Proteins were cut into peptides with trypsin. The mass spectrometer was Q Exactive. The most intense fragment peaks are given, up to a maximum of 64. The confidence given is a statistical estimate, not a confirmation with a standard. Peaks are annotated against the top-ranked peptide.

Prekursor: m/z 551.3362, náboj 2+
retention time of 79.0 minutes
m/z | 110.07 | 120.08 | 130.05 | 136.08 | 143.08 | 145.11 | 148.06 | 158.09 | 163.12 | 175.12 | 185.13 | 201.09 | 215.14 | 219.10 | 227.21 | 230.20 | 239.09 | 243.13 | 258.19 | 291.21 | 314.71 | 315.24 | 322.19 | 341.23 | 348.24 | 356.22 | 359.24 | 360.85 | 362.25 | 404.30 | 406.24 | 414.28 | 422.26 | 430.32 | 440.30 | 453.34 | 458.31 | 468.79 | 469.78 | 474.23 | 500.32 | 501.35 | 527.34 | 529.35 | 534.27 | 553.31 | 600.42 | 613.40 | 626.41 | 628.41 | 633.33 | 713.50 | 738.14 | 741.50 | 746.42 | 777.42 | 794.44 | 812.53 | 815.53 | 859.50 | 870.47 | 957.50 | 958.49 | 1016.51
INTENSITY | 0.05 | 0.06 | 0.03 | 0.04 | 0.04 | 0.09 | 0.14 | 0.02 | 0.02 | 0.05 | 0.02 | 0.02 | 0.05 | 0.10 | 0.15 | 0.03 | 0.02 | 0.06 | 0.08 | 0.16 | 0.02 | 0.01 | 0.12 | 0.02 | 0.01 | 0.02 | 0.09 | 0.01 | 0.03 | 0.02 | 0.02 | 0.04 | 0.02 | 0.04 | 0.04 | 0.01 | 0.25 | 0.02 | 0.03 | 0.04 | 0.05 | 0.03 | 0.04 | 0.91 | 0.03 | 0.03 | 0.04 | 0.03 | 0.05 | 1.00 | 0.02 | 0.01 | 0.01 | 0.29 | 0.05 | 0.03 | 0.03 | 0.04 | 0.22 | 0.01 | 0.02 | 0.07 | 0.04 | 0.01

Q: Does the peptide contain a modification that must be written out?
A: Yes. Modification(s): an iTRAQ 4-plex tag on the N-terminus.

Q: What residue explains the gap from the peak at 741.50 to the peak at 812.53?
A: Spacing 71.03 -> alanine (A), residue mass 71.04.

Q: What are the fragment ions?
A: 148.06 y1 | 219.10 y2 | 258.19 b1 | 359.24 b2 | 458.31 b3 | 529.35 b4 | 628.41 b5 | 741.50 b6 | 812.53 b7 | 130.05 y1-18 | 201.09 y2-18 | 341.23 b2-18 | 440.30 b3-18 | 230.20 a1 | 430.32 a3 | 501.35 a4 | 600.42 a5 | 713.50 a6 | 143.08 AA internal | 185.13 IA internal | 145.11 cleaved tag

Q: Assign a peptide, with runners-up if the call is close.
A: (itraq4)-ITVAVIAAAE
Assignment confidence: high